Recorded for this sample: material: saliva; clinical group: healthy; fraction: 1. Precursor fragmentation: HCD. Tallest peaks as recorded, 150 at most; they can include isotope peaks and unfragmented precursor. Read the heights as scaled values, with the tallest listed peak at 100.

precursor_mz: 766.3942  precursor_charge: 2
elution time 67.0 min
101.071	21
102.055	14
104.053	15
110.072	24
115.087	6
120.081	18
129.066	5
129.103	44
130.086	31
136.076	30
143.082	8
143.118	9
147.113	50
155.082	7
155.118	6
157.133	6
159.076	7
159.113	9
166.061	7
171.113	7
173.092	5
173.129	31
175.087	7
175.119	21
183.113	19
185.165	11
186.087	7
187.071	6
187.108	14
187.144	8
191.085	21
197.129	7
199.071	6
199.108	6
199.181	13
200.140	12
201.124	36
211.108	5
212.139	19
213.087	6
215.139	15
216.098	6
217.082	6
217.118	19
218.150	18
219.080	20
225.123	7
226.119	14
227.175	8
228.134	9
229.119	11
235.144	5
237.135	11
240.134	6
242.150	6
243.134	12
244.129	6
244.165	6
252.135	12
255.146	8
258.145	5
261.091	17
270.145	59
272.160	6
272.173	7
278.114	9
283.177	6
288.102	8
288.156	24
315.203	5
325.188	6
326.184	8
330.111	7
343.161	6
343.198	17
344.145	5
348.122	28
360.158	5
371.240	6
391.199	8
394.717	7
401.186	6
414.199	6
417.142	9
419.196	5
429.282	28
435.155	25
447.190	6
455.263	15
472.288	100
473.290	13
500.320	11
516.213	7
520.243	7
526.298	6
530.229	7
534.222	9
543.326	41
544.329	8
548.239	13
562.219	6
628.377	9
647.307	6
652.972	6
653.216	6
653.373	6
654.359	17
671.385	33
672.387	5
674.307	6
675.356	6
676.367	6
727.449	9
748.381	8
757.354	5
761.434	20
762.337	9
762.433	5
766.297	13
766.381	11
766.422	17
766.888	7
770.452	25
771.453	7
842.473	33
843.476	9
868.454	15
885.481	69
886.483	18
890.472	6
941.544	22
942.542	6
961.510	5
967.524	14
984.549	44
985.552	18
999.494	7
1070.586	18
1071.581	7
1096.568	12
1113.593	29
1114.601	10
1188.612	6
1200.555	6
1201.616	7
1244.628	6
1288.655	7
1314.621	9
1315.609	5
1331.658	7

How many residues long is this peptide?
It has 14 residues.

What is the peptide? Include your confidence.
  LSSMEVDVQAPR(cit)AK [confident, 98%]

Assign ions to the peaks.
101.071 Q immonium, 102.055 E immonium, 104.053 M immonium, 129.103 y1-H2O, 130.086 y1-NH3, 147.113 y1, 173.129 a2, 183.113 b2-H2O, 191.085 SM-CO internal, 200.140 y2-H2O, 201.124 b2, 211.108 EV-H2O internal, 218.150 y2, 219.080 SM internal, 228.134 VQ internal, 229.119 EV internal, 255.146 PR(cit) internal, 261.091 ME internal, 270.145 b3-H2O, 288.156 b3, 326.184 APR(cit) internal, 330.111 SME-H2O internal, 343.161 DVQ internal, 344.145 EVD internal, 348.122 SME internal, 360.158 MEV internal, 391.199 a4, 401.186 b4-H2O, 414.199 DVQA internal, 419.196 b4, 435.155 SSME internal, 447.190 SMEV internal, 455.263 y4-NH3, 472.288 y4, 473.290 y4 M+1, 520.243 a5, 526.298 y5-NH3, 530.229 b5-H2O, 543.326 y5, 544.329 y5 M+1, 548.239 b5, 647.307 b6, 654.359 y6-NH3, 671.385 y6, 672.387 y6 M+1, 762.337 b7, 770.452 y7, 771.453 y7 M+1, 868.454 y8-NH3, 885.481 y8, 886.483 y8 M+1, 967.524 y9-NH3, 984.549 y9, 985.552 y9 M+1, 1096.568 y10-NH3, 1113.593 y10, 1114.601 y10 M+1, 1244.628 y11, 1331.658 y12

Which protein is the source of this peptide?
Protein AHNAK2 (AHNAK2, Q8IVF2), residues 796 to 809.

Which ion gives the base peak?
The peak at m/z 472.288 belongs to y4, i.e. the last 4 residues (PRAK), charge 1+.

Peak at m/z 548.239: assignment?
For m/z 548.239, the assignment is b5: the first 5 residues (LSSME), charge 1+.